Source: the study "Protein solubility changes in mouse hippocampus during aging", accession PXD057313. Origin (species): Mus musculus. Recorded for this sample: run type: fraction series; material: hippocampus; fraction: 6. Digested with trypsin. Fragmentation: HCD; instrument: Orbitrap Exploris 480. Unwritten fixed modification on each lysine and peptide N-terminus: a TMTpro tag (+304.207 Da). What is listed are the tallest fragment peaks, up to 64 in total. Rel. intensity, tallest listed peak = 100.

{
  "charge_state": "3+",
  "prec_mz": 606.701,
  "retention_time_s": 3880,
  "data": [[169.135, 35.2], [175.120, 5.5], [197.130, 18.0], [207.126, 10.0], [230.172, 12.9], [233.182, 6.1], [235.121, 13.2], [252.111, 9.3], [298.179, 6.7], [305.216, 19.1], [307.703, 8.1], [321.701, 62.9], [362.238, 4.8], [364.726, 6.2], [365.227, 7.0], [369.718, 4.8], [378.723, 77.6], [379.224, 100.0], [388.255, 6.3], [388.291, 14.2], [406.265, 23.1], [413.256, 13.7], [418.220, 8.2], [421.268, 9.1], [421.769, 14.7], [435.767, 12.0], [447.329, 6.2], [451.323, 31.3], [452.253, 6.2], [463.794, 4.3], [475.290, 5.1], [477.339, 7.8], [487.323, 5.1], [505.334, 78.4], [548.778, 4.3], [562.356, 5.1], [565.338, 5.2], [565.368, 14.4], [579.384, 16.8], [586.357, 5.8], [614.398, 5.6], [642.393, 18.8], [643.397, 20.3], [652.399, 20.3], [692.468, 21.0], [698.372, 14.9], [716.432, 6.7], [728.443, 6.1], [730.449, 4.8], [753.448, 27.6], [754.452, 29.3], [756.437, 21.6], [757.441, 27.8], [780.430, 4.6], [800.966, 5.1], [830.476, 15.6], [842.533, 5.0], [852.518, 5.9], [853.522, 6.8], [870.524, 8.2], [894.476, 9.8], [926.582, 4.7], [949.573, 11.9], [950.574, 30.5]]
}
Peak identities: y1 451.323, y2 565.368, y3 652.399, y4 753.448, y5 852.518, y6 949.573, y6++ 475.290, b1 406.265, b2 505.334, b3 642.393, b3++ 321.701, b4 756.437, b4++ 378.723, b2-H2O 487.323, b4-H2O++ 369.718, a2 477.339, a3 614.398, a4 728.443, int(PV-CO) 169.135, int(PV) 197.130, int(HN) 252.111, int(PVT) 298.179, cleaved tag 305.216
ID: TVHNIPVTSNK [0.99]
Cleavages seen: 10 of 10
From protein: Active breakpoint cluster region-related protein (Abr, Q5SSL4)
Species: Mus musculus
Precursor neutral mass: 1817.081 Da
Order not shown by the fragments: none